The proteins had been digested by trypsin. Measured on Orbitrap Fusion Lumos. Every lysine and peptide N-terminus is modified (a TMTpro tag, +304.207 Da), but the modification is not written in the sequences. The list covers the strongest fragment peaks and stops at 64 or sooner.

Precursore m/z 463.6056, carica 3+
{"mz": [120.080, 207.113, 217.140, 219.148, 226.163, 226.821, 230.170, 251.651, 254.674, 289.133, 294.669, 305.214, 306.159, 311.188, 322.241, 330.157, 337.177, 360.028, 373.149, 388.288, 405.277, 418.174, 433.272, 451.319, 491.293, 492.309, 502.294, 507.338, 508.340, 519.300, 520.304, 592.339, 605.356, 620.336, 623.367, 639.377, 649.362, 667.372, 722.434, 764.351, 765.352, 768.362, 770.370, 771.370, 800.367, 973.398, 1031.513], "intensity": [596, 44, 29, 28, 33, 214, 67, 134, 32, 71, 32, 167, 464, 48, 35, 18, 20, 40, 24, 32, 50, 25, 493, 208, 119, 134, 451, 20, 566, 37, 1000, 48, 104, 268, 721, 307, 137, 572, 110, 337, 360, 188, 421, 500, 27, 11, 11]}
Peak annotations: 120.080 (imm(F)), 226.163 (y1^2+), 254.674 (y2^2+), 305.214 (tag ion), 405.277 (a1), 433.272 (b1), 451.319 (y1), 492.309 (a2), 502.294 (b2-H2O), 508.340 (y2), 520.304 (b2), 605.356 (y3-H2O), 623.367 (y3), 639.377 (a3), 649.362 (b3-H2O), 667.372 (b3), 722.434 (y4)
Suggested sequence: QSFVDGK
Conf.: 0.99
Other contenders: nothing close
Modified residues: only the fixed ones | Molecular formula: C50[13C]14H103N11[15N]4O18 | Theoretical neutral mass: 1387.7957 Da | Matched intensity: 61% | Cleavages seen: 6 of 6 | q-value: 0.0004 | Precursor neutral mass: 1387.795 Da | Order not shown by the fragments: none